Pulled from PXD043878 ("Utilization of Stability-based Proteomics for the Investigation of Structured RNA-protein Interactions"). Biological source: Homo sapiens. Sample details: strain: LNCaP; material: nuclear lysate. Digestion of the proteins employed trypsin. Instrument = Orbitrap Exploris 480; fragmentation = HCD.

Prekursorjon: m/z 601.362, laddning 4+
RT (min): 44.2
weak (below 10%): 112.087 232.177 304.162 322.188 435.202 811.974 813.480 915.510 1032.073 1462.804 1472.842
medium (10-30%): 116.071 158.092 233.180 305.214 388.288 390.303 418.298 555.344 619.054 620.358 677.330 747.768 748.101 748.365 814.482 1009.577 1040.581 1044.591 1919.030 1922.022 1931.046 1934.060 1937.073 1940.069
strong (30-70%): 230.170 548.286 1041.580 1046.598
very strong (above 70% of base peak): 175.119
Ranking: {"(+304.21)-LSDK(+304.21)GLK(+304.21)AELMER": "99%"}
Molecular formula: C87[13C]21H187N21[15N]6O30S
Explained intensity: 43%
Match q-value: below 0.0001
Taxon: Homo sapiens
Order taken from the database: S2-D3, K4-G5, L6-K7
Ion assignments: 112.087 is immonium R-NH3; 158.092 is y1-NH3; 175.119 is y1; 304.162 is y2; 305.214 is cleaved tag; 390.303 is a1; 418.298 is b1; 435.202 is y3; 548.286 is y4; 555.344 is b5^2+; 619.054 is b9^3+; 620.358 is b3; 677.330 is y5; 748.365 is y6